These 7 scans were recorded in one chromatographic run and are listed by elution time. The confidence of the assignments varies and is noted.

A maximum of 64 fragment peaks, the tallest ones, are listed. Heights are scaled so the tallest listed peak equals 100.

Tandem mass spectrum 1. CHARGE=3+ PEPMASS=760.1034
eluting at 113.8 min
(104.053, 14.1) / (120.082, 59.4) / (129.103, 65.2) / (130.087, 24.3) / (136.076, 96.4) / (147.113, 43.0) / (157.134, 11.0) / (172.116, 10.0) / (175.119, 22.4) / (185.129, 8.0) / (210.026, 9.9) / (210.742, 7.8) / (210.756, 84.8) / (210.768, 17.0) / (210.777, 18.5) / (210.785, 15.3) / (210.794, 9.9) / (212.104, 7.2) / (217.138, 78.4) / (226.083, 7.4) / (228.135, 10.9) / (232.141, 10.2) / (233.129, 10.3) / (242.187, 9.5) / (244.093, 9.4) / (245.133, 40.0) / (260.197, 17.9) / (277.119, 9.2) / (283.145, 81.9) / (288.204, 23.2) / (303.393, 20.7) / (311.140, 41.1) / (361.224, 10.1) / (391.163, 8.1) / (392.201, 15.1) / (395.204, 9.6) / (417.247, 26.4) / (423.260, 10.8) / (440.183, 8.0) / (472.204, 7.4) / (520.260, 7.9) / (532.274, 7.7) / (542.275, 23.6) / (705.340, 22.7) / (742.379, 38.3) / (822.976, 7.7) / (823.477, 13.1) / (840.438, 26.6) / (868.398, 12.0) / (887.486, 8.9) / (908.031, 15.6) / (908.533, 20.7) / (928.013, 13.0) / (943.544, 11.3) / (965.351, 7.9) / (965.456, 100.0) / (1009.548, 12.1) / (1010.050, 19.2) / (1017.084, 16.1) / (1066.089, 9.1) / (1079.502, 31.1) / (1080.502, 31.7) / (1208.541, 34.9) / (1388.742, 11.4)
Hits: {"MIFAGLKKPNERGDLIAYLK as its M+1 isotope": "probable, 90%"}
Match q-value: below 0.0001
Fragment assignments:
y1: 147.11
y2: 260.20
y3: 423.26
y12: 1388.74
y14^2: 822.98
y16^2: 908.03
y17^2: 943.54
y18^2: 1017.08
b2: 245.13
b3: 392.20
b5: 520.26
b17^2: 928.01
b18^2: 1009.55
b19^2: 1066.09
y1-H2O: 129.10
y1-NH3: 130.09
y2-H2O: 242.19
a2: 217.14
immonium M: 104.05
immonium F: 120.08
immonium Y: 136.08
y14^2+i: 823.48
y16^2+i: 908.53
b18^2+i: 1010.05

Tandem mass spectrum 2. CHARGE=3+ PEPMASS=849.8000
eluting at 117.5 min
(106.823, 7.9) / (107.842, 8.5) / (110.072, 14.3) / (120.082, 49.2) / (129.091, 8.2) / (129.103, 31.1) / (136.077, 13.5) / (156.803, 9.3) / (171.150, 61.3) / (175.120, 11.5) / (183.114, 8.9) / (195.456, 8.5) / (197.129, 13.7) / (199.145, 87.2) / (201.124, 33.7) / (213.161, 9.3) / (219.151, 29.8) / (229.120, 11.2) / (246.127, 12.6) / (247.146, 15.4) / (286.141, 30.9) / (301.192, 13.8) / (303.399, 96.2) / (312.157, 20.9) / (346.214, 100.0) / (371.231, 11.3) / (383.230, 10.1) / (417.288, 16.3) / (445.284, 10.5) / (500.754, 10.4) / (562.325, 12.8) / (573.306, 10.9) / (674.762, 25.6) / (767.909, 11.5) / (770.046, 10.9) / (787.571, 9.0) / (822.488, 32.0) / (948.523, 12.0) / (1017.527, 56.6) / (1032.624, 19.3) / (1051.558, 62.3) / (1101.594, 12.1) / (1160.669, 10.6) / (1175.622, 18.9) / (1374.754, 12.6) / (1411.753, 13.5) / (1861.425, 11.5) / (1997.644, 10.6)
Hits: {"VVFVPVDVTSEKDVSAALQTAKDK as its M+1 isotope": "uncertain, 60%"}
Fragment assignments:
y5: 562.33
y13: 1374.75
y20^2: 1051.56
b2: 199.15
b3: 346.21
b4: 445.28
y1-H2O: 129.10
a2: 171.15
a4: 417.29
int PVD: 312.16
immonium F: 120.08

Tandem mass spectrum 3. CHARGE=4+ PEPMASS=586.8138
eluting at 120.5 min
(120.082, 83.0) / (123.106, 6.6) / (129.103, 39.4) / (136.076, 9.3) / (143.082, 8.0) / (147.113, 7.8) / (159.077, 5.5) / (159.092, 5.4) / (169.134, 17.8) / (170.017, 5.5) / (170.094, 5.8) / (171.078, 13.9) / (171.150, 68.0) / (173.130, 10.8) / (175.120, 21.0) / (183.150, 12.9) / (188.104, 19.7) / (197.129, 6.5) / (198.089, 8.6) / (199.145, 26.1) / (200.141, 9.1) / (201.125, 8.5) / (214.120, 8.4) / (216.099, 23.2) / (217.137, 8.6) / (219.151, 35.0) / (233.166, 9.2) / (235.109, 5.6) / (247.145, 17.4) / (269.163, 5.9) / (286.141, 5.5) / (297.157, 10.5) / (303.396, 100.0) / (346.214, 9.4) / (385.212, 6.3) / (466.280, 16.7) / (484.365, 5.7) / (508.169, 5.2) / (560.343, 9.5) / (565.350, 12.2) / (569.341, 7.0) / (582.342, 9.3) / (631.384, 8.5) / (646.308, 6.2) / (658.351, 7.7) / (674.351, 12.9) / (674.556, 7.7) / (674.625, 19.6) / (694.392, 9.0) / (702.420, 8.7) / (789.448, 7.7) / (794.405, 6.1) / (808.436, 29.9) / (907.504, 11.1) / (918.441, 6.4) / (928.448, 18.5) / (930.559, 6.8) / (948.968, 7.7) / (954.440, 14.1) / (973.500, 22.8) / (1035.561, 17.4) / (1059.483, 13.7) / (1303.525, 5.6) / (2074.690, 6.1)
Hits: {"NTVFLKDLNDFGAVNEVYKR as its M+2 isotope": "probable, 90%"}
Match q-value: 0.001
Fragment assignments:
y1: 175.12
y3: 466.28
y4: 565.35
y5: 694.39
y6: 808.44
y7: 907.50
y9: 1035.56
b2: 216.10
b2-H2O: 198.09
b3-H2O: 297.16
a2: 188.10
immonium F: 120.08
immonium Y: 136.08

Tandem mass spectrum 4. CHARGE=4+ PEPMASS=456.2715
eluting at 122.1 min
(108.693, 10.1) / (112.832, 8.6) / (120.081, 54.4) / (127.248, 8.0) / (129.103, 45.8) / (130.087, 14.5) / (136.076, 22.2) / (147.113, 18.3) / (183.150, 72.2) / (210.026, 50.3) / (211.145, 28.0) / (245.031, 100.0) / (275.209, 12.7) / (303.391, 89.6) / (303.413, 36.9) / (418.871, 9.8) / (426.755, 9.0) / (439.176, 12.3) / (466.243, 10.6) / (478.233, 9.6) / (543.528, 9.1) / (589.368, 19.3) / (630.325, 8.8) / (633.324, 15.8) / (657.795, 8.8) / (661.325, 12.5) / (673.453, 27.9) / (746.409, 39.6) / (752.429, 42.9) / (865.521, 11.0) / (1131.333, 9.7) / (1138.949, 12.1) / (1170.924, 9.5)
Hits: {"IKLDEFLPIYSQVKK as its M+1 isotope": "probable, 90%"}
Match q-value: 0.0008
Fragment assignments:
y1: 147.11
y2: 275.21
y5: 589.37
y6: 752.43
y7: 865.52
b6: 746.41
y1-H2O: 129.10
y1-NH3: 130.09
int YSQV: 478.23
immonium F: 120.08
immonium Y: 136.08

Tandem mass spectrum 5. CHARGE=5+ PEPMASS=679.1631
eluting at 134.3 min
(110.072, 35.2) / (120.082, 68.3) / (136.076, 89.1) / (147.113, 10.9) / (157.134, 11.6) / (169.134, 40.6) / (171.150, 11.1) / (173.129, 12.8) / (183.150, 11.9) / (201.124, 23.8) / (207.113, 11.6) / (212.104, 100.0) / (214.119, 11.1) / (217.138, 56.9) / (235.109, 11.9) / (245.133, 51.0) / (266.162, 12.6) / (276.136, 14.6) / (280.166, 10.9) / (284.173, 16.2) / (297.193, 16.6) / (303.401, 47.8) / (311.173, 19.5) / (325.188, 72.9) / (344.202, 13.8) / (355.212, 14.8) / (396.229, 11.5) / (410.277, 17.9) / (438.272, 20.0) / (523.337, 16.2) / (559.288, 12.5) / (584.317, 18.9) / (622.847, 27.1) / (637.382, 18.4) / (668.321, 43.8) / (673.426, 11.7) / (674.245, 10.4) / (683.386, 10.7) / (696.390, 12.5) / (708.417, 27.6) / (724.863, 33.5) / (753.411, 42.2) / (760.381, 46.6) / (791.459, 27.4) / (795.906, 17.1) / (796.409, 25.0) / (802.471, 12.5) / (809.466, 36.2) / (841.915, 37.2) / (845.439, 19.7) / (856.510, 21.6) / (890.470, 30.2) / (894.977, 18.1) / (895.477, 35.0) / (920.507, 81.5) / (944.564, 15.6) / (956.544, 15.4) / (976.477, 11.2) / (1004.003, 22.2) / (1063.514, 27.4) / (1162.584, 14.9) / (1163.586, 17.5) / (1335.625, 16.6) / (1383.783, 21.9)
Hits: {"GRIPVNATFQTVVPNIYAIGDC(+57.02)IHGPMLAHK as its M+2 isotope": "secure, 99%"}
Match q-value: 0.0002
Fragment assignments:
y1: 147.11
y2: 284.17
y3: 355.21
y6: 696.39
y7: 753.41
y8: 890.47
y10: 1163.59
y12: 1335.63
y12^2: 668.32
y13^2: 724.86
y14^2: 760.38
y15^2: 841.92
y18^2: 1004.00
b5: 523.34
b6: 637.38
b7: 708.42
b8: 809.47
b9: 956.54
b13: 1383.78
y2-H2O: 266.16
b8-H2O: 791.46
b8-H2O^2: 396.23
b11-H2O^2: 584.32
b13-H2O^2: 683.39
int TV-CO: 173.13
int TV: 201.12
int YA-CO: 207.11
int PN: 212.10
int VN: 214.12
int ML-CO: 217.14
int YA: 235.11
int ML: 245.13
int FQ: 276.14
int PVN: 311.17
int PNI: 325.19
int PNIYA: 559.29
immonium H: 110.07
immonium F: 120.08
immonium Y: 136.08

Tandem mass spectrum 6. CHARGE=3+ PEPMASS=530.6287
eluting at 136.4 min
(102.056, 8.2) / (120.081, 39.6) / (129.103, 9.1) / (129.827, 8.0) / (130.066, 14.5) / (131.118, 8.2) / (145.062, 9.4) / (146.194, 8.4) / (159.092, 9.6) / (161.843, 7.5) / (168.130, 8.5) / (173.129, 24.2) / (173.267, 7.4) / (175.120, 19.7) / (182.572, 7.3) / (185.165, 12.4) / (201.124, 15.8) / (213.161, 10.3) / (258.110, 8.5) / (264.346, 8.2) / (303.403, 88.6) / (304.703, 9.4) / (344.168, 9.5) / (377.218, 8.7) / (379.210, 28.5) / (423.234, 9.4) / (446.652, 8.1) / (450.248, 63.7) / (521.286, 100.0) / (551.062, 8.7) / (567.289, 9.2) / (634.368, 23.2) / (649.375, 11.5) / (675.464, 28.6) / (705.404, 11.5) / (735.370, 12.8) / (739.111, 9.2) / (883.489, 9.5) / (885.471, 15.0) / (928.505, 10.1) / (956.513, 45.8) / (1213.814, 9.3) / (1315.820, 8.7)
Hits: {"KSLLQEADALAAGFR": "probable, 90%"}
Mass error: +4.4 ppm
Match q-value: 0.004
Fragment assignments:
y1: 175.12
y3: 379.21
y4: 450.25
y5: 521.29
y6: 634.37
y7: 705.40
b8: 885.47
b9: 956.51
int SL-CO: 173.13
int SL: 201.12
int QE: 258.11
immonium E: 102.06
immonium F: 120.08

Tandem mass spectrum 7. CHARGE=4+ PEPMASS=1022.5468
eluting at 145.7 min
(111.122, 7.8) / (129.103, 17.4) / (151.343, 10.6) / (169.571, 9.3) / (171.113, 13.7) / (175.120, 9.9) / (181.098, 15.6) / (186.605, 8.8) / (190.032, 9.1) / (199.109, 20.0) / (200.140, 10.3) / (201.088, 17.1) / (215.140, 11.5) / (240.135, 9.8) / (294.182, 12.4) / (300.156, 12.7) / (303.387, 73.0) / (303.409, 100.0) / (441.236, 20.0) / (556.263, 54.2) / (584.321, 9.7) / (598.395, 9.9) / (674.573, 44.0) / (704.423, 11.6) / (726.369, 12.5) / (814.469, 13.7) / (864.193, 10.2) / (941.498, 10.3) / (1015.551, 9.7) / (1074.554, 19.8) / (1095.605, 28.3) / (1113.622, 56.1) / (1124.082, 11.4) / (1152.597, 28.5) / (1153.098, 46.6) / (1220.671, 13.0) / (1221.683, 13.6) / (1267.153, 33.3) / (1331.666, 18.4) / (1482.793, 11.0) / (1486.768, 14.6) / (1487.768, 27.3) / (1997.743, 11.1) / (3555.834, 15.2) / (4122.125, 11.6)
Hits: {"EAVTDKVLTGVPTLEDLGVTLTTMEQQVPWELRPYR as its M+2 isotope": "uncertain, 60%"}
Fragment assignments:
y1: 175.12
y5: 704.42
y17^2: 1074.55
y18^2: 1124.08
y19^2: 1152.60
y25^2: 1486.77
b2: 201.09
b3: 300.16
b11: 1113.62
b7-NH3: 726.37
b11-H2O: 1095.61
int PTLE: 441.24
int PTLED: 556.26
y19^2+i: 1153.10

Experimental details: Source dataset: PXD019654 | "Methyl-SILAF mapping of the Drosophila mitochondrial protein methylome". Organism(s): Drosophila melanogaster. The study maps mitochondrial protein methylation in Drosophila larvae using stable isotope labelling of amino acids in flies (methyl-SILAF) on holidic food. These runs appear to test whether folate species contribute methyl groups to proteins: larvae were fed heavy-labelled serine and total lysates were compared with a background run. Digestion was done with trypsin. Spectra were acquired by HCD fragmentation.